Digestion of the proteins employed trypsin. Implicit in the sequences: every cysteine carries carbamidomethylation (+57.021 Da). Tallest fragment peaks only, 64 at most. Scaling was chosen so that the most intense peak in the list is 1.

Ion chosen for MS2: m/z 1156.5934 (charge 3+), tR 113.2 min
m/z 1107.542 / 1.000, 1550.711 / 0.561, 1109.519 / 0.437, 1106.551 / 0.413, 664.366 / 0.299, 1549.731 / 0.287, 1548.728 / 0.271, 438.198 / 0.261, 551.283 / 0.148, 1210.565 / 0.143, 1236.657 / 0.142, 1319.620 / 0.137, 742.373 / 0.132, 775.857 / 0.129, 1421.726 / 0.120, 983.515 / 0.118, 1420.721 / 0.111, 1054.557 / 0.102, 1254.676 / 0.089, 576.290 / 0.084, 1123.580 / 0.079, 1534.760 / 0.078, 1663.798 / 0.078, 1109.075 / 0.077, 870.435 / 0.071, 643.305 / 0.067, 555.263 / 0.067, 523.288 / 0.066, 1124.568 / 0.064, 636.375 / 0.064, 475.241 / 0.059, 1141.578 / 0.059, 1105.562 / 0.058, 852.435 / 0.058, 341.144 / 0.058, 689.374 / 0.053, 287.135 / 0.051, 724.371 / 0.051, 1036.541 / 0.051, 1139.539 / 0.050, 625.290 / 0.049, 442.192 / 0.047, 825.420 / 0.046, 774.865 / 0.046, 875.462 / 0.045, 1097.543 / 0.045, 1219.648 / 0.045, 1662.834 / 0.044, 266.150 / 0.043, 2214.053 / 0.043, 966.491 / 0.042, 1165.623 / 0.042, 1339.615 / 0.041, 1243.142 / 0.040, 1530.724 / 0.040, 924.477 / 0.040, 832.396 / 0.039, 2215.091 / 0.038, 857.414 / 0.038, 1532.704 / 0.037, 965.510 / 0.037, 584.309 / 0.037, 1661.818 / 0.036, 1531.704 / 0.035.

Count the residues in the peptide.
33 residues.

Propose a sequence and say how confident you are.
SAQLGDAVQLASLPPAGDILPNETPCYITGWGR
P(correct): 90%

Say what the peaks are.
1107.542 -> y20²⁺; 1550.711 -> y13; 1109.519 -> y9; 438.198 -> int. PPAGD; 551.283 -> int. PPAGDI; 1210.565 -> y10; 1236.657 -> b13-H2O; 742.373 -> b8; 775.857 -> y13²⁺; 983.515 -> b10; 1054.557 -> b11; 1254.676 -> b13; 576.290 -> y5; 1123.580 -> b12-H2O; 1534.760 -> y29²⁺; 1663.798 -> y14; 870.435 -> b9; 643.305 -> b7; 555.263 -> y9²⁺; 1124.568 -> b12-NH3; 475.241 -> y4; 1141.578 -> b12; 852.435 -> y7; 341.144 -> int. PNE; 689.374 -> y6; 287.135 -> b3; 724.371 -> b8-H2O; 1036.541 -> b11-H2O; 625.290 -> b7-H2O; 442.192 -> int. PNET; 266.150 -> int. PPA; 2214.053 -> y20; 966.491 -> b10-NH3; 1339.615 -> y11; 832.396 -> y14²⁺; 1532.704 -> y13-H2O; 965.510 -> b10-H2O

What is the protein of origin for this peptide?
Chymotrypsin-like elastase family member 3B (CELA3B, P08861, Homo sapiens), residues 132 to 164.

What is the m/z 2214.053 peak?
The peak at m/z 2214.053 is y20: the last 20 residues (PPAGDILPNETPCYITGWGR), charge 1+.

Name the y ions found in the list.
y4, y5, y6, y7, y9, y10, y11, y13, y14, y20 and y29.